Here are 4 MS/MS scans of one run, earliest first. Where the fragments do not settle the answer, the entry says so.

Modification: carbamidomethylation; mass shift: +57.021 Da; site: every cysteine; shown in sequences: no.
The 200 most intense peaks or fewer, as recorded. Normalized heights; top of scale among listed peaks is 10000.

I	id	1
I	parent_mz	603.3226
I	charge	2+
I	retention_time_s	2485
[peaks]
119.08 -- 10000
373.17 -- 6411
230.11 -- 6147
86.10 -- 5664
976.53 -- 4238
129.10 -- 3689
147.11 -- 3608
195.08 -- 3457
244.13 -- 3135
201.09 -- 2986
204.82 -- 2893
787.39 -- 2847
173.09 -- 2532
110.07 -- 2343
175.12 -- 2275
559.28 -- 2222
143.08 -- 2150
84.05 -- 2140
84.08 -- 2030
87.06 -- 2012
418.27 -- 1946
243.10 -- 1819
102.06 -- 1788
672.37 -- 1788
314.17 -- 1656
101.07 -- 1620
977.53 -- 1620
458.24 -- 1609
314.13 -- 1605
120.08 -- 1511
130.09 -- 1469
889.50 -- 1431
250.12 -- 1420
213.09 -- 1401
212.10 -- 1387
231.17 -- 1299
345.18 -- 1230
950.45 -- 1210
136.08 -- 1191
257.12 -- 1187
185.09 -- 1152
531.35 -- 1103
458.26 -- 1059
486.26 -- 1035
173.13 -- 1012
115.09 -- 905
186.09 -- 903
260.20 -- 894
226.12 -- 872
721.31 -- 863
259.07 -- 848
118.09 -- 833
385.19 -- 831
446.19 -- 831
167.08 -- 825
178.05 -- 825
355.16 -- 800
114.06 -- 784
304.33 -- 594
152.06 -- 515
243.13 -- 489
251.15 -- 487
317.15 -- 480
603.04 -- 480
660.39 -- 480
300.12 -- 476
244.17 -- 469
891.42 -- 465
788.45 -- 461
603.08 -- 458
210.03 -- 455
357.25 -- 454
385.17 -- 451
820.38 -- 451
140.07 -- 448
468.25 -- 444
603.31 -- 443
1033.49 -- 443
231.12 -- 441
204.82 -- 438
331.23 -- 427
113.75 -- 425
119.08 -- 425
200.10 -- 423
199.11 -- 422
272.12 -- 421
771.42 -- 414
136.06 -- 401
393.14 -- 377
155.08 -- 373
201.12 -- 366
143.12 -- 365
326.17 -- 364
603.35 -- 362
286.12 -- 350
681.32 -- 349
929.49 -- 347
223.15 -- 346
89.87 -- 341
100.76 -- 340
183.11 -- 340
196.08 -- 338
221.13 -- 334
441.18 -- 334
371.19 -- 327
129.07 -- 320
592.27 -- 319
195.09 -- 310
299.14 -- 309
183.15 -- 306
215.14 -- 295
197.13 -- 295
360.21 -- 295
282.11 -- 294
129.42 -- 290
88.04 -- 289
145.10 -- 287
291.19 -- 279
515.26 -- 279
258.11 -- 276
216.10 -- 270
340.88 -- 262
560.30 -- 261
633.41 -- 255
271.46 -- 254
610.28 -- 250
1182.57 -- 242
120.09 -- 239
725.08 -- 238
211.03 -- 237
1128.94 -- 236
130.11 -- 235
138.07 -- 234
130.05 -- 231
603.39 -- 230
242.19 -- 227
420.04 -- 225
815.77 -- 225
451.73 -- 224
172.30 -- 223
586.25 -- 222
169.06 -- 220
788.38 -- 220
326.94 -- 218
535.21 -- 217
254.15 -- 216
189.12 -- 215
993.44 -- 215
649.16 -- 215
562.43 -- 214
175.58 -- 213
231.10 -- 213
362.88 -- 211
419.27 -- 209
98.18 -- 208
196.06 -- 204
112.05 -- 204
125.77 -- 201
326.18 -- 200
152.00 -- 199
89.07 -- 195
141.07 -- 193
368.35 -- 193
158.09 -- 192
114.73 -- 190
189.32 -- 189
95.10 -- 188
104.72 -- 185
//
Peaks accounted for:
147.11 → y1 +K
260.20 → y2 +L
331.23 → y3 +A
418.27 → y4 +S
531.35 → y5 +I
660.39 → y6 +E
788.45 → y7 +Q
889.50 → y8 +T
976.53 → y9 +S
230.11 → b2 +TQ
317.15 → b3 +S
788.38 → b7
129.10 → y1-H2O
130.09 → y1-NH3
242.19 → y2-H2O
771.42 → y7-NH3
212.10 → b2-H2O
213.09 → b2-NH3
299.14 → b3-H2O
300.12 → b3-NH3
371.19 → int QEI
446.19 → int STQE
84.05 → immonium E-H2O
84.08 → immonium K-NH3
86.10 → immonium L/I
101.07 → immonium Q
102.06 → immonium E
231.12 → b2 iso1
419.27 → y4 iso1
977.53 → y9 iso1
Top hit: TQSTQEISALK
Reliability: 99%
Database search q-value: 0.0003

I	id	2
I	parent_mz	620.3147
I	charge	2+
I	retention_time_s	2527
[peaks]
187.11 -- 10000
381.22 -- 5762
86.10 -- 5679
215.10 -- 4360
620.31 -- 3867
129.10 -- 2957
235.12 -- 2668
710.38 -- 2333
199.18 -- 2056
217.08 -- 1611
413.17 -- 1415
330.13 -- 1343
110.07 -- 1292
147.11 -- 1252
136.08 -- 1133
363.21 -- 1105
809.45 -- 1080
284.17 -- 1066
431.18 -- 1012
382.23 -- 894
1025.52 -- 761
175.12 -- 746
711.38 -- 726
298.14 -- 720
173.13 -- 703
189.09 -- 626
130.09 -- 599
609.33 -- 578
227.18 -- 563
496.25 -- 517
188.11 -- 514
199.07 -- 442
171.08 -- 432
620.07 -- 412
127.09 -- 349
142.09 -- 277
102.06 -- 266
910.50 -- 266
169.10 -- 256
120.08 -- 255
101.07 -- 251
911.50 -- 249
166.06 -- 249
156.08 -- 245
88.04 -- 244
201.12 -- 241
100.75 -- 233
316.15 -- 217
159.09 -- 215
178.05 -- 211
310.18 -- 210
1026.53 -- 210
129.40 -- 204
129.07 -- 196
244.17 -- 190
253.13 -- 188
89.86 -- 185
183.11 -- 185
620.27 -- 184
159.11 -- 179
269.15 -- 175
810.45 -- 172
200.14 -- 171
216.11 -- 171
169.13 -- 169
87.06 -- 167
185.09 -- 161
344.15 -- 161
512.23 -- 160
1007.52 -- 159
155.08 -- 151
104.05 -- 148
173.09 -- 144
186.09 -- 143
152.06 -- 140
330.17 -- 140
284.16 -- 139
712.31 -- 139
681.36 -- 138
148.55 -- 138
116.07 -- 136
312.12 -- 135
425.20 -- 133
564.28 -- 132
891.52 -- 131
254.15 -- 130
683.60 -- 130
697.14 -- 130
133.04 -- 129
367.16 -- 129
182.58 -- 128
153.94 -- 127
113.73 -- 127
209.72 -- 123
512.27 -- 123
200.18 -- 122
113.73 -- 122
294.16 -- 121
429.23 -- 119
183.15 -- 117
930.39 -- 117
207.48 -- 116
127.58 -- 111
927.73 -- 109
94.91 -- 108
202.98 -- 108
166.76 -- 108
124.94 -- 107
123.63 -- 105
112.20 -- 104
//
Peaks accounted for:
147.11 → y1 +K
284.17 → y2 +H
381.22 → y3 +P
496.25 → y4 +D
609.33 → y5 +L
710.38 → y6 +T
809.45 → y7 +V
910.50 → y8 +T
1025.52 → y9 +D
215.10 → b2 +DV
330.13 → b3 +D
431.18 → b4 +T
129.10 → y1-H2O
130.09 → y1-NH3
363.21 → y3-H2O
1007.52 → y9-H2O
312.12 → b3-H2O
413.17 → b4-H2O
512.23 → b5-H2O
88.04 → a1
187.11 → a2
173.13 → int TV-CO
183.11 → int TV-H2O
189.09 → int DT-CO
199.07 → int DT-H2O
201.12 → int TV
217.08 → int DT
235.12 → int PH
298.14 → int VDT-H2O
316.15 → int VDT
330.17 → int TLD
429.23 → int VTLD
86.10 → immonium L/I
110.07 → immonium H
188.11 → a2 iso1
216.11 → b2 iso1
382.23 → y3 iso1
711.38 → y6 iso1
810.45 → y7 iso1
911.50 → y8 iso1
1026.53 → y9 iso1
Top hit: DVDTVTLDPHK
Reliability: 75%

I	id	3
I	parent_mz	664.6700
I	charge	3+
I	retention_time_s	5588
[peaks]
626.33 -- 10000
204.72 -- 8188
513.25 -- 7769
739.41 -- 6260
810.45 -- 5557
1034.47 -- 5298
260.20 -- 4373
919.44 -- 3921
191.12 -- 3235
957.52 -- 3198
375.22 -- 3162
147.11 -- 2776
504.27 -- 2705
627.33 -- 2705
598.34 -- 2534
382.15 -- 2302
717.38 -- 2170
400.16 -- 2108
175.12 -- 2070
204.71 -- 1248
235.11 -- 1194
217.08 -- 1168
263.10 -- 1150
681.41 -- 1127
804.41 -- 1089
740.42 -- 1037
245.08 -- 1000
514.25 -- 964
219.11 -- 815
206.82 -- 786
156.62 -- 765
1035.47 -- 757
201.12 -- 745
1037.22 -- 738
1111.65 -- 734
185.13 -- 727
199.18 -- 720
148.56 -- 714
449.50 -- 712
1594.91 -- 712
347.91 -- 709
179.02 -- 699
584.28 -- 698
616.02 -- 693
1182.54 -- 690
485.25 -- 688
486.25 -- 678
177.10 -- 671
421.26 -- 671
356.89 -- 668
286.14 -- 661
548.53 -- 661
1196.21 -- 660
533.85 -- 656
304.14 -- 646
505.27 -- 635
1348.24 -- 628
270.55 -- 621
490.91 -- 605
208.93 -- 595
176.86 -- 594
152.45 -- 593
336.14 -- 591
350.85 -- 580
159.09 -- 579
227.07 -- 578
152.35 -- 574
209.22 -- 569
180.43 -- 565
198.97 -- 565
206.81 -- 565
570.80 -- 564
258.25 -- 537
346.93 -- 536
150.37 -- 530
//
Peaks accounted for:
147.11 → y1 +K
260.20 → y2 +L
375.22 → y3 +D
504.27 → y4 +E
717.38 → y6 +NV
804.41 → y7 +S
919.44 → y8 +D
1034.47 → y9 +D
400.16 → b3 +HFD
513.25 → b4 +L
626.33 → b5 +I
739.41 → b6 +L
810.45 → b7 +A
957.52 → b8 +F
486.25 → y4-H2O
382.15 → b3-H2O
485.25 → a4
598.34 → a5
185.13 → int LA
191.12 → int AF-CO
217.08 → int ED-CO
219.11 → int AF
227.07 → int ED-H2O
235.11 → int FD-CO
245.08 → int ED
263.10 → int FD
505.27 → y4 iso1
514.25 → b4 iso1
627.33 → b5 iso1
740.42 → b6 iso1
1035.47 → y9 iso1
Top hit: HFDLILAFDDSNVEDLK via the M+1 peak
Reliability: 90%
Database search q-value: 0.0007

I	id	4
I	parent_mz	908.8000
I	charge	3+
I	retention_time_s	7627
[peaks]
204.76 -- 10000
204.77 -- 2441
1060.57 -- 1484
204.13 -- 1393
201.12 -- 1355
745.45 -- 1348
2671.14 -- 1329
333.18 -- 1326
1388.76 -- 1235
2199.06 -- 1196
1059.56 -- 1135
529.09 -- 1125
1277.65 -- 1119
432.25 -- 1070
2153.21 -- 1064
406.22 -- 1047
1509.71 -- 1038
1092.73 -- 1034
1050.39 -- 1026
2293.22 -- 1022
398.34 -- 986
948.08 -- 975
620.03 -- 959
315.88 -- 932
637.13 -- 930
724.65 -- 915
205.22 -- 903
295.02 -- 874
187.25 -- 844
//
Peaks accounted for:
204.13 → y2 +GK
333.18 → y3 +E
432.25 → y4 +V
745.45 → y7 +LSL
1059.56 → y10 +ENA
201.12 → b2 +VT
1060.57 → y10 iso1
Top hit: VTDFAEETEINTSILENALSLVEGK via the M+2 peak
Reliability: 90%
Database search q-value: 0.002

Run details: The peptides result from digestion with trypsin. Data were collected on Q Exactive.